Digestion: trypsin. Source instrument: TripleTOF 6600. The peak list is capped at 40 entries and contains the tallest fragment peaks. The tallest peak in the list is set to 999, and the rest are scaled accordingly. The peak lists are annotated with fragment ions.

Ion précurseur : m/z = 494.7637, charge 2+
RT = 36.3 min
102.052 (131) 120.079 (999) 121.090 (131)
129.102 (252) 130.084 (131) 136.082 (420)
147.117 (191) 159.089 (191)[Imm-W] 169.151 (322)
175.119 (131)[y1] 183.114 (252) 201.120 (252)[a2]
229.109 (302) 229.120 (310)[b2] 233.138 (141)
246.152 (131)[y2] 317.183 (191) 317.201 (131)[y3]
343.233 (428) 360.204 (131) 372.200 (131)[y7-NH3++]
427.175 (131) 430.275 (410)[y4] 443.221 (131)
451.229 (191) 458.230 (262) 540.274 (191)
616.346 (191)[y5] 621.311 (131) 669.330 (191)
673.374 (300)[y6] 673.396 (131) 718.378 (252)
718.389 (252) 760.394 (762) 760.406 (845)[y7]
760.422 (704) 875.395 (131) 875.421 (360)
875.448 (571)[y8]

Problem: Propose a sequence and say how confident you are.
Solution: {"LDSGWLAAR": "99%"}

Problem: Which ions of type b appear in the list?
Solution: b2.

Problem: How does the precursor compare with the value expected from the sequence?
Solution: The expected m/z is 494.7642, making the error -0.9 ppm.

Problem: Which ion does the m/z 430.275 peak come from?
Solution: m/z 430.275 is labelled y4, which refers to the last 4 residues (LAAR), charge 1+.

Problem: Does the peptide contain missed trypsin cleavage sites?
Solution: Zero missed sites.